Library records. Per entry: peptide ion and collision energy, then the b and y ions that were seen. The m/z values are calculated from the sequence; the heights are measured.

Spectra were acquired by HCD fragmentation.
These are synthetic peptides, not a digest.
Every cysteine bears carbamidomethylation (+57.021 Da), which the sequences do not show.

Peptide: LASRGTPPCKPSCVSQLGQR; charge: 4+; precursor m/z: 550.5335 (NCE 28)
175.119=6% y1
185.128=8% b2
237.145=8% y4++
293.669=6% b6++
301.174=4% y5++
303.178=5% y2
342.195=16% b7++
344.690=9% y6++
360.199=100% y3
390.722=3% b8++
428.262=2% b4
470.737=2% b9++
471.564=14% b13+++
473.283=89% y4
504.587=3% b14+++
506.250=1% y13+++
533.597=26% b15+++
534.785=2% b10++
538.601=23% y14+++
566.282=4% y10++
572.284=3% y15+++
576.284=3% b16+++
586.331=83% b6
601.342=55% y5
613.978=3% b17+++
626.827=3% b12++
630.330=3% y11++
672.335=23% y18+++
688.374=58% y6
696.014=19% y19+++
706.842=53% b13++
710.345=5% y12++
756.377=27% b14++
758.872=21% y13++
787.442=4% y7
799.893=15% b15++
807.398=8% y14++
863.922=26% b16++
940.467=7% b9
1068.562=2% b10
1131.557=4% y10

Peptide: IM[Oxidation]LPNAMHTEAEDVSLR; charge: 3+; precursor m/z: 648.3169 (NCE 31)
175.119=8% y1
261.127=57% b2
374.211=9% b3
375.235=4% y3
474.303=17% y4
578.783=12% y10++
679.822=9% y12++
718.373=4% y6
736.844=12% y13++
785.370=100% y14++
789.410=11% y7
841.912=51% y15++
915.430=14% y16++
918.453=17% y8
1019.500=26% y9
1156.559=24% y10
1287.600=5% y11

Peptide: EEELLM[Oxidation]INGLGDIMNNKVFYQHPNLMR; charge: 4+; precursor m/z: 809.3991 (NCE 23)
175.119=59% y1
259.092=75% b2
388.135=94% b3
501.219=74% b4
614.303=49% b5
630.339=77% y5
693.008=43% y17+++
730.703=33% y18+++
749.710=60% y19+++
761.339=34% b6
767.398=26% y6
773.901=26% y12++
787.725=25% y20+++
825.419=88% y21+++
830.922=46% y13++
869.086=62% b22+++
874.423=100% b7
874.431=100% y22+++
896.443=57% y14++
912.126=28% y23+++
952.985=23% y15++
1010.498=21% y16++
1039.009=83% y17++
1124.062=30% y19++

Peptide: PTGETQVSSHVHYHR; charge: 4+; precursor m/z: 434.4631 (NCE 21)
175.119=3% y1
199.108=2% b2
238.124=2% y3++
256.129=1% b3
312.178=2% y2
341.502=6% y8+++
356.188=4% y5++
374.525=7% y9+++
385.172=11% b4
417.211=2% y10+++
424.717=6% y6++
450.894=2% y11+++
468.233=15% y7++
475.241=2% y3
486.219=8% b5
511.749=100% y8++
512.915=4% y13+++
546.597=4% y14+++
561.284=74% y9++
612.300=5% y4
614.278=22% b6
625.313=4% y10++
675.837=1% y11++
711.369=2% y5

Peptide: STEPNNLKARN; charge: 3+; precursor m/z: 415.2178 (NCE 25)
133.061=1% y1
189.087=14% b2
244.651=1% y4++
289.162=1% y2
301.193=2% y5++
318.130=1% b3
358.214=2% y6++
360.199=7% y3
415.236=7% y7++
463.762=100% y8++
488.294=7% y4
528.283=31% y9++
578.807=8% y10++
601.378=2% y5
715.421=3% y6
829.464=2% y7
926.517=1% y8

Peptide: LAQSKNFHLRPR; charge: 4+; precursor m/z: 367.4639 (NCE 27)
175.119=28% y1
185.128=6% b2
272.172=11% y2
339.712=7% y5++
413.246=18% y6++
428.242=17% y10+++
451.921=100% y11+++
470.267=35% y7++
534.315=13% y8++
577.831=86% y9++

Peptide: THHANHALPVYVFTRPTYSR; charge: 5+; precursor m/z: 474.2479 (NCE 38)
175.119=19% y1
239.114=19% b2
262.151=2% y2
312.161=4% y5++
349.660=51% b6++
360.190=3% b10+++
376.173=8% b3
385.178=82% b7++
390.212=3% y6++
425.214=3% y3
440.735=27% y7++
441.720=70% b8++
447.210=3% b4
490.246=16% b9++
514.270=100% y8++
526.262=4% y4
539.781=8% b10++
561.253=6% b5
563.804=63% y9++
623.315=33% y5
645.336=29% y10++
648.339=1% b17+++
698.312=7% b6
743.396=1% y12++
769.349=9% b7
882.433=17% b8

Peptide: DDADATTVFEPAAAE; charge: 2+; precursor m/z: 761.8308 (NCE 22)
148.060=47% y1
219.098=53% y2
231.061=4% b2
290.135=11% y3
302.098=5% b3
417.125=8% b4
458.225=100% y5
488.162=14% b5
587.267=39% y6
589.210=18% b6
690.258=7% b7
734.336=33% y7
789.326=24% b8
833.404=14% y8
934.452=9% y9
936.395=11% b9
1065.437=16% b10
1233.527=8% b12
1304.564=12% b13

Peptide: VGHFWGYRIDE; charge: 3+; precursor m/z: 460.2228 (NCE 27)
148.060=33% y1
157.097=4% b2
263.087=17% y2
294.156=37% b3
314.156=22% b5++
342.666=5% b6++
348.172=2% y5++
376.171=2% y3
424.198=8% b7++
441.224=15% b4
469.722=2% y7++
502.248=46% b8++
532.273=34% y4
558.791=7% b9++
611.786=7% y9++
616.304=66% b10++
627.304=6% b5
640.296=79% y10++
684.325=17% b6
695.336=40% y5
752.357=100% y6
938.437=51% y7
1085.505=36% y8

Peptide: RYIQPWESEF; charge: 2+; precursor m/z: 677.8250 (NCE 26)
166.086=20% y1
295.129=4% y2
320.172=1% b2
329.687=3% b5++
382.161=7% y3
422.727=7% b6++
433.256=12% b3
487.248=7% b7++
511.203=3% y4
530.764=8% b8++
561.314=100% b4
595.285=5% b9++
658.367=3% b5
697.283=1% y5
794.336=35% y6
844.446=27% b6
922.394=3% y7
973.489=48% b7
1060.521=21% b8
1189.564=25% b9

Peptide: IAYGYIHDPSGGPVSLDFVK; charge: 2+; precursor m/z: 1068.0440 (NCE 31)
147.113=13% y1
185.128=4% b2
246.181=13% y2
348.192=3% b3
393.250=20% y3
405.213=17% b4
508.277=15% y4
568.277=28% b5
616.291=2% b12++
621.361=7% y5
659.338=2% y13++
664.817=3% b13++
681.361=10% b6
708.393=19% y6
714.351=6% b14++
727.867=19% y14++
757.867=5% b15++
784.409=7% y15++
818.420=22% b7
865.941=6% y16++
871.923=12% b17++
894.452=11% y17++
904.514=8% y8
933.446=57% b8
945.457=2% b18++
961.535=5% y9
975.983=21% y18++
994.991=2% b19++
1011.502=7% y19++
1018.557=9% y10
1030.499=2% b9
1105.589=6% y11
1117.531=5% b10
1174.553=5% b11
1202.642=100% y12
1231.574=10% b12
1317.668=30% y13
1427.695=10% b14
1454.727=35% y14
1514.727=4% b15
1567.812=7% y15
1627.812=2% b16
1742.838=8% b17